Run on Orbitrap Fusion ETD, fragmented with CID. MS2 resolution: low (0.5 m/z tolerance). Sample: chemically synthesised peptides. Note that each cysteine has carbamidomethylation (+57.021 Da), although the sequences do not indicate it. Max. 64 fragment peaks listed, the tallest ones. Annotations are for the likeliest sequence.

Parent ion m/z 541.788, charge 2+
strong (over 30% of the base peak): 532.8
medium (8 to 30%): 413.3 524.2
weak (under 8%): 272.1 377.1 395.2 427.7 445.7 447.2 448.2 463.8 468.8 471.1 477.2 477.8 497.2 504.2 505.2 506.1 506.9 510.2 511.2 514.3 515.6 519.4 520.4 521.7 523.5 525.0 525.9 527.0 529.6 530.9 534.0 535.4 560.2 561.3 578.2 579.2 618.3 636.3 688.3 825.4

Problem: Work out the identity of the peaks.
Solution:
mz,ion
447.2,y4
560.2,y5 +L
688.3,y6 +K
825.4,y7 +H
413.3,y7++
477.2,y8++ +Q
395.2,b3 +EQH
505.2,b4-H2O
618.3,b5-H2O
532.8,precursor-H2O++
448.2,y4 iso1
561.3,y5 iso1

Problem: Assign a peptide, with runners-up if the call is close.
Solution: EQHKLGTNR
How sure: 99%
Could also be: none in contention

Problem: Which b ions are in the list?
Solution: b3.